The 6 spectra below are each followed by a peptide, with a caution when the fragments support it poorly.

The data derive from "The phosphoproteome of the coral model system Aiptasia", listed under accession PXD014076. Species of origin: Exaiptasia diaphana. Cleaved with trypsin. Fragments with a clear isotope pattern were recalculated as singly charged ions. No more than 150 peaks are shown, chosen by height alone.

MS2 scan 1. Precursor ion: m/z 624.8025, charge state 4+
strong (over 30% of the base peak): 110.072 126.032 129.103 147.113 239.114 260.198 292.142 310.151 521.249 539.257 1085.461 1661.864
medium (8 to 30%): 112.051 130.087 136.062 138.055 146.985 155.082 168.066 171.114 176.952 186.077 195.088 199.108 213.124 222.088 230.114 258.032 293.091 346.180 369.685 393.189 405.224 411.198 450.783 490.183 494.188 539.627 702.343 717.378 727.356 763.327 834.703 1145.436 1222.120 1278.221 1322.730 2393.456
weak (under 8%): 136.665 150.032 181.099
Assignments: 110.07 imm(H), 129.10 y1-H2O, 130.09 y1-NH3, 147.11 y1, 155.08 internal-PG, 171.11 internal-PT-CO, 181.10 internal-PT-H2O, 195.09 internal-GH, 199.11 internal-PT, 230.11 internal-TQ, 239.11 b2, 260.20 y2, 292.14 b3-H2O, 310.15 b3, 393.19 b4-H2O, 405.22 internal-PGHI, 411.20 b4, 521.25 b5-H2O, 539.26 b5, 717.38 y6, 1661.86 y15-H3PO4
Call: THATQPTPGHIKQNS[+79.9663]TDNLDIK
Assignment confidence: 45%
Lower-ranked matches: THATQPTPGHIKQNST[+79.9663]DNLDIK (confidence 20%); THATQPT[+79.9663]PGHIKQNSTDNLDIK (confidence 20%)
Localization is not certain.
Protein: TOG domain-containing protein (A0A913X011)

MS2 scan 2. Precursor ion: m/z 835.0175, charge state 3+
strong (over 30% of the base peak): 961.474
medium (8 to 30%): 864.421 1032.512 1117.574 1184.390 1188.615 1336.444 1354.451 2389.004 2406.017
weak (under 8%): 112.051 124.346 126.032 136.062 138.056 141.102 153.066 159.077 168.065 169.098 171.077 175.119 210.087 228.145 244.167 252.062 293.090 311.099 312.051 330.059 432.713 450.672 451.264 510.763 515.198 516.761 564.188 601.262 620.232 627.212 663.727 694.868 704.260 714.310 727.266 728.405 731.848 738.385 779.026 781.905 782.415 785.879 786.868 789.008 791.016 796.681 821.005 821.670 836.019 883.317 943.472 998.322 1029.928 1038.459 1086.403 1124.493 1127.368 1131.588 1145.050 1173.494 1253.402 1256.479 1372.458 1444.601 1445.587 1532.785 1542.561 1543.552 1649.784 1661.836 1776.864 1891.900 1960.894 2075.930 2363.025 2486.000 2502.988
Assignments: 141.10 internal-AP-CO, 159.08 internal-AS, 169.10 internal-AP, 175.12 y1, 228.15 b2, 432.71 y7++, 450.67 b9-H3PO4++, 451.26 y3, 515.20 b10-H3PO4++, 516.76 y9++, 564.19 b10++, 601.26 b6, 627.21 b12-H2O++, 727.27 b14-H2O++, 864.42 y7, 943.47 y8-H2O, 961.47 y8, 998.32 b9, 1032.51 y9, 1086.40 b11-H3PO4, 1127.37 b10, 1131.59 y10, 1184.39 b11, 1253.40 b12-H2O, 1354.45 b13-H2O, 1372.46 b13, 1444.60 b15-H3PO4, 1542.56 b15, 1543.55 b15 M+1
Call: RASGNDS[+79.9663]DDEGSTVAPPSNDIYR
Assignment confidence: 85%
Lower-ranked matches: RAS[+79.9663]GNDSDDEGSTVAPPSNDIYR (confidence 5%)
Localization is not certain.
Explained intensity: 53%
Protein: Suppressor of forked domain-containing protein (A0A913XZ30)

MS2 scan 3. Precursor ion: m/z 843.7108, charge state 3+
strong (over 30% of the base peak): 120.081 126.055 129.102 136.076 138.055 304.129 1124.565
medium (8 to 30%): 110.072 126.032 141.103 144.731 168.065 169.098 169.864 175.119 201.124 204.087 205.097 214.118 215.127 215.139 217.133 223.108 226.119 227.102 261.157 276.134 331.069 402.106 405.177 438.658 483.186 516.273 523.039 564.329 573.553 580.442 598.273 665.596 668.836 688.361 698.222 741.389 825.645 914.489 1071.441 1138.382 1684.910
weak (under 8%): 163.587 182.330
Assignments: 110.07 imm(H), 120.08 imm(F), 129.10 y1-H2O, 136.08 imm(Y), 261.16 y2, 304.13 b3-H3PO4, 331.07 b2, 402.11 b3, 405.18 b4-H3PO4, 688.36 y6, 741.39 y13++, 1124.57 y10
Call: S[+79.9663]YATSVEDDPFIDAHIANELNK
Assignment confidence: 85%
Explained intensity: 46%

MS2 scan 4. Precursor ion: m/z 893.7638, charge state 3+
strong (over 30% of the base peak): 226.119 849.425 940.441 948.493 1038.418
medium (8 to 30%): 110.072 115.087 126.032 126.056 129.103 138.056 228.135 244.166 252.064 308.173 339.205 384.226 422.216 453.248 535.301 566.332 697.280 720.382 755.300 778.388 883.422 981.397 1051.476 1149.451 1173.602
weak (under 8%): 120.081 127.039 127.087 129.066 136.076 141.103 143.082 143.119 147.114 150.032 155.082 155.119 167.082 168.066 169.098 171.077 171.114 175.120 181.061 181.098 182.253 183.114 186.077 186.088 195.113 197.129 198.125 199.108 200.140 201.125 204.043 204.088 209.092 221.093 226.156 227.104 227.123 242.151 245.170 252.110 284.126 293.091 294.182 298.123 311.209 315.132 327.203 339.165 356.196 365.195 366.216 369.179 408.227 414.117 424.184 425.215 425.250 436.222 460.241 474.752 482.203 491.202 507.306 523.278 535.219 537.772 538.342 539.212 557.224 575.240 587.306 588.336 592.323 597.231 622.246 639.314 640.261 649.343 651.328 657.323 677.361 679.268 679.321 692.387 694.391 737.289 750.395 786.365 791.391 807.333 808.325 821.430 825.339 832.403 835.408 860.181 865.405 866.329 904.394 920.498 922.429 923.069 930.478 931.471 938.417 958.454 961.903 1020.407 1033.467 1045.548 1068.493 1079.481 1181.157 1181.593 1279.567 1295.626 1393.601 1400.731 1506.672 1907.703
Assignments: 110.07 imm(H), 127.09 internal-GP-CO, 129.07 internal-GA, 129.10 y1-H2O, 143.12 a2, 147.11 y1, 155.08 internal-GP, 171.11 b2, 186.09 internal-QG, 197.13 internal-VP, 198.13 internal-PQ-CO, 199.11 internal-PE-CO, 200.14 internal-NI-CO, 204.09 y3-H2O++, 209.09 internal-PE-H2O, 226.12 internal-PQ, 226.16 y2-H2O, 227.10 internal-PE, 227.12 internal-PQ M+1, 228.14 internal-NI, 242.15 internal-QI, 244.17 y2, 245.17 y2 M+1, 252.11 internal-HN, 284.13 internal-GPE, 308.17 b3, 315.13 internal-GGAE, 327.20 y3-H3PO4, 339.21 internal-PQI, 356.20 internal-QIN, 365.20 internal-HNI, 384.23 y4-H3PO4, 422.22 b4, 425.22 b9++, 453.25 internal-PQIN, 474.75 b10++, 482.20 y4, 491.20 y9++, 507.31 a5, 523.28 b11++, 535.30 b5, 557.22 internal-PEGTDG, 566.33 internal-PQINI, 587.31 b12++, 592.32 b6, 597.23 y5, 649.34 b7, 657.32 y7-H3PO4, 692.39 a8, 694.39 internal-PQINIQ, 720.38 b8, 737.29 y7-H2O, 755.30 y7, 786.37 y8-H3PO4, 821.43 a9, 832.40 b9-NH3, 849.43 b9, 866.33 y8-H2O, 883.42 y9-H3PO4, 920.50 a10, 930.48 b10-H2O, 931.47 b10-NH3, 940.44 y10-H3PO4, 948.49 b10, 981.40 y9, 1020.41 y10-H2O, 1038.42 y10, 1045.55 b11, 1068.49 y11-H3PO4, 1149.45 y11-NH3, 1173.60 b12, 1181.59 y12-H3PO4, 1279.57 y12, 1295.63 y13-H3PO4, 1393.60 y13, 1400.73 b14
Call: AVHNIGGAEVPQINIQGPEGTDGT[+79.9663]PK
Assignment confidence: 99%
Explained intensity: 75%
Protein: Uncharacterized protein (A0A913X8F9)

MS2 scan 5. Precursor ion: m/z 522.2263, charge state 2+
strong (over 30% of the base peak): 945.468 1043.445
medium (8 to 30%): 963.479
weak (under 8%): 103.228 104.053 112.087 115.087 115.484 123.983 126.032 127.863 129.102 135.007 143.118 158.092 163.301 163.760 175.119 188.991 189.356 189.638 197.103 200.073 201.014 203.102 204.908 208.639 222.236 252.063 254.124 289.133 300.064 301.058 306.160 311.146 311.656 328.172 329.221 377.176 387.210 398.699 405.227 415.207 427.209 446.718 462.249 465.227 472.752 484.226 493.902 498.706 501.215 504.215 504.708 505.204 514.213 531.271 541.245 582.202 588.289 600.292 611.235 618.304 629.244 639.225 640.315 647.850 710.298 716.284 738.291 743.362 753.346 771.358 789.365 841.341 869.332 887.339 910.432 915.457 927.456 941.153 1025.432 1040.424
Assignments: 104.05 imm(M), 112.09 imm(R-NH3), 158.09 y1-NH3, 175.12 y1, 289.13 y2-NH3, 306.16 y2, 311.15 b4-NH3, 328.17 b4, 387.21 a5, 405.23 y3, 415.21 b5, 462.25 y4, 484.23 b6-H3PO4, 531.27 y5-H3PO4, 541.25 b7-H3PO4, 582.20 b6, 611.24 y5-H2O, 618.30 y6-H3PO4, 629.24 y5, 639.23 b7, 640.32 b8-H3PO4, 710.30 a8, 716.28 y6, 738.29 b8, 771.36 b9-H3PO4, 841.34 a9, 869.33 b9, 1043.45 p
Call: GGGRSS[+79.9663]GVMR
Assignment confidence: 50%
Lower-ranked matches: GGGRS[+79.9663]SGVMR (confidence 40%)
Localization is not certain.

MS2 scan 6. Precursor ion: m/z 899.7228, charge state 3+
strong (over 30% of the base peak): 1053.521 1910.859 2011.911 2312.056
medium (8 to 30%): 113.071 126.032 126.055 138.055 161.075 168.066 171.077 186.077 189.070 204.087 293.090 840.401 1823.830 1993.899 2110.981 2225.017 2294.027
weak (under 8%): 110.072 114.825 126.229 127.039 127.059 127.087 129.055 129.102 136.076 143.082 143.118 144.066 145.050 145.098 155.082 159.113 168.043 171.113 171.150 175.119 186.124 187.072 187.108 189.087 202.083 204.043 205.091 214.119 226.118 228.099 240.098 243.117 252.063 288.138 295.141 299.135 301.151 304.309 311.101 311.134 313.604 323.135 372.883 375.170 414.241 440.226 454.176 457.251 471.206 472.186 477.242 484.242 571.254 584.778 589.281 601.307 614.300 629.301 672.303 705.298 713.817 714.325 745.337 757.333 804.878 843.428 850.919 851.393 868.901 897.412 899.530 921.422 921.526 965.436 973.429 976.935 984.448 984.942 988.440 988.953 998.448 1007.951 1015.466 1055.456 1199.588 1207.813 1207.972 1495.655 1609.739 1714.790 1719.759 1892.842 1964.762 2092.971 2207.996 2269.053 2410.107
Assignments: 110.07 imm(H), 159.11 internal-VS-CO, 161.08 a2, 171.08 internal-TS-H2O, 175.12 y1, 186.12 internal-NV-CO, 187.11 internal-VS, 189.07 b2, 189.09 internal-TS, 202.08 internal-SN, 214.12 internal-NV, 288.14 b3, 301.15 internal-VSN, 375.17 b4, 440.23 internal-GRPE, 471.21 b5-H2O, 472.19 b5-NH3, 477.24 y5, 571.25 b6-NH3, 584.78 y11++, 614.30 y6, 672.30 b7-NH3, 713.82 y13++, 714.33 y13++ M+1, 804.88 y15-H3PO4++, 840.40 y8, 868.90 y16-H3PO4++, 1053.52 y10, 1055.46 y19++, 1495.66 y14-H3PO4, 1823.83 y17-H3PO4, 1910.86 y18-H3PO4, 2011.91 y19-H3PO4, 2110.98 y20-H3PO4, 2225.02 y21-H3PO4, 2312.06 y22-H3PO4
Call: GMVSNVTSSQLS[+79.9663]EEDGRPEHGSASR
Assignment confidence: 98%
Explained intensity: 58%
Protein: Uncharacterized protein (A0A913YK70)